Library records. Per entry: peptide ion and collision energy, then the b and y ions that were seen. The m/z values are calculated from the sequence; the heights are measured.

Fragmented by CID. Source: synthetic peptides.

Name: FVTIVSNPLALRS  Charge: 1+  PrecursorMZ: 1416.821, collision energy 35
1311.778[100.0] (b12)
1269.753[2.9] (y12)
1170.684[6.2] (y11)
1155.677[3.5] (b11)
1069.636[12.6] (y10)
1042.593[3.9] (b10)
971.556[5.2] (b9)
956.552[7.5] (y9)
858.472[1.9] (b8)
857.484[9.6] (y8)
770.452[8.7] (y7)
761.419[1.8] (b7)
656.409[21.2] (y6)
647.376[3.4] (b6)
559.356[1.9] (y5)
461.276[0.8] (b4)
446.272[1.1] (y4)

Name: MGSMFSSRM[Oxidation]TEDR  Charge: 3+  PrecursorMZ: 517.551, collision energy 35
1275.546[0.1] (y10)
997.437[0.1] (y8)
884.375[0.2] (b8)
823.373[0.3] (y6)
728.274[2.4] (b7)
710.303[100.0] (y12^2+)
688.768[4.1] (b12^2+)
681.792[22.7] (y11^2+)
667.272[3.7] (y5)
641.242[0.9] (b6)
638.276[18.7] (y10^2+)
631.254[1.8] (b11^2+)
572.756[34.5] (y9^2+)
566.733[1.7] (b10^2+)
554.210[2.3] (b5)
499.222[34.0] (y8^2+)
455.706[6.0] (y7^2+)
442.691[3.0] (b8^2+)
419.188[1.5] (y3)
412.190[3.3] (y6^2+)
407.142[3.4] (b4)
334.139[0.5] (y5^2+)
290.146[2.5] (y2)
276.101[4.7] (b3)
210.098[0.4] (y3^2+)
189.069[3.5] (b2)
175.119[3.9] (y1)

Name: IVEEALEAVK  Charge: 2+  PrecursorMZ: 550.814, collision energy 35
987.536[5.2] (y9)
954.514[16.9] (b9)
888.467[100.0] (y8)
855.446[3.9] (b8)
784.409[3.9] (b7)
759.425[18.3] (y7)
655.366[6.3] (b6)
630.382[10.8] (y6)
559.345[9.5] (y5)
542.282[7.6] (b5)
494.271[2.5] (y9^2+)
471.245[4.6] (b4)
446.261[12.5] (y4)
444.737[4.1] (y8^2+)
380.216[0.1] (y7^2+)
342.202[4.9] (b3)
317.218[6.1] (y3)
315.695[0.2] (y6^2+)
280.176[0.1] (y5^2+)
246.181[1.9] (y2)
213.160[21.7] (b2)

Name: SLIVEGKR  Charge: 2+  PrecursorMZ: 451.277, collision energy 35
814.515[0.3] (y7)
727.435[1.2] (b7)
701.430[54.5] (y6)
599.340[1.0] (b6)
588.346[100.0] (y5)
542.318[3.6] (b5)
489.278[51.2] (y4)
413.276[6.4] (b4)
407.761[10.3] (y7^2+)
364.221[0.7] (b7^2+)
360.235[25.0] (y3)
351.219[98.5] (y6^2+)
314.207[27.2] (b3)
303.214[1.4] (y2)
294.677[4.0] (y5^2+)
245.143[0.9] (y4^2+)
201.123[34.9] (b2)
175.119[6.3] (y1)

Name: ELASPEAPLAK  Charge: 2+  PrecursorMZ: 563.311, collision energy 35
996.572[0.1] (y10)
979.509[1.8] (b10)
908.472[0.5] (b9)
883.488[21.0] (y9)
812.451[20.2] (y8)
795.388[0.2] (b8)
725.419[100.0] (y7)
698.336[2.4] (b7)
628.366[3.3] (y6)
627.298[0.7] (b6)
499.324[8.6] (y5)
498.256[0.3] (b5)
442.248[2.3] (y9^2+)
428.287[11.9] (y4)
406.729[10.2] (y8^2+)
401.203[11.7] (b4)
363.213[44.5] (y7^2+)
331.234[0.2] (y3)
314.687[4.1] (y6^2+)
314.171[4.1] (b3)
250.166[0.1] (y5^2+)
243.134[5.6] (b2)
218.150[0.6] (y2)

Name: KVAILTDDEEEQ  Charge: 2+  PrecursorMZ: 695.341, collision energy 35
1261.579[1.1] (y11)
1243.605[100.0] (b11)
1162.511[8.3] (y10)
1114.563[52.8] (b10)
1091.474[20.6] (y9)
985.520[19.0] (b9)
978.390[71.4] (y8)
865.306[61.9] (y7)
856.477[9.1] (b8)
764.258[20.0] (y6)
741.451[17.6] (b7)
649.231[10.3] (y5)
626.424[34.0] (b6)
622.306[27.3] (b11^2+)
557.785[2.6] (b10^2+)
534.204[2.6] (y4)
525.376[61.9] (b5)
493.264[1.5] (b9^2+)
412.292[45.5] (b4)
405.162[4.1] (y3)
371.229[0.6] (b7^2+)
299.208[6.4] (b3)
276.119[8.9] (y2)
228.171[2.0] (b2)

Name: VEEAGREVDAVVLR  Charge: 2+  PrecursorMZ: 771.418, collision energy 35
1367.717[11.0] (b13)
1254.632[8.3] (b12)
1155.564[7.4] (b11)
1113.637[0.3] (y10)
1056.616[3.8] (y9)
1056.496[3.8] (b10)
985.458[98.5] (b9)
900.515[9.6] (y8)
870.432[2.7] (b8)
721.884[1.7] (y13^2+)
684.362[0.4] (b13^2+)
672.404[6.6] (y6)
657.362[47.7] (y12^2+)
642.321[3.7] (b6)
627.820[0.6] (b12^2+)
592.841[37.9] (y11^2+)
578.286[1.1] (b11^2+)
557.377[100.0] (y5)
557.322[100.0] (y10^2+)
528.812[2.8] (y9^2+)
528.751[2.8] (b10^2+)
493.233[0.7] (b9^2+)
486.340[2.0] (y4)
486.219[2.0] (b5)
429.198[0.4] (b4)
387.271[2.8] (y3)
386.240[0.4] (y7^2+)
386.185[0.4] (b7^2+)
358.161[1.1] (b3)
288.203[1.7] (y2)
229.118[0.7] (b2)

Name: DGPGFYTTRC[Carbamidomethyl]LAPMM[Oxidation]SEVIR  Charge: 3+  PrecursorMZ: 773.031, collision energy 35
1680.823[0.1] (y14)
1339.610[25.8] (b12)
1322.627[3.0] (y11)
1268.573[6.1] (b11)
1162.596[2.2] (y10)
1155.489[5.2] (b10)
1101.529[2.8] (y19^2+)
1073.018[7.0] (y18^2+)
1049.512[22.7] (y9)
1024.492[10.7] (y17^2+)
1015.444[6.3] (b18^2+)
995.981[9.7] (y16^2+)
978.475[100.0] (y8)
965.910[3.1] (b17^2+)
922.447[51.4] (y15^2+)
901.389[3.8] (b16^2+)
881.422[6.7] (y7)
857.873[6.2] (b15^2+)
840.915[25.3] (y14^2+)
839.357[6.3] (b8)
790.391[6.8] (y13^2+)
784.355[2.8] (b14^2+)
750.381[5.4] (y6)
739.867[15.4] (y12^2+)
738.309[12.2] (b7)
718.835[6.3] (b13^2+)
670.309[70.9] (b12^2+)
661.817[40.1] (y11^2+)
637.262[6.7] (b6)
634.790[15.8] (b11^2+)
603.346[9.8] (y5)
578.248[5.4] (b10^2+)
525.260[10.5] (y9^2+)
516.314[7.6] (y4)
498.233[4.5] (b9^2+)
489.741[65.1] (y8^2+)
474.198[11.1] (b5)
441.215[3.1] (y7^2+)
387.271[4.3] (y3)
327.130[3.1] (b4)
302.177[0.6] (y5^2+)
288.203[1.7] (y2)
270.108[1.1] (b3)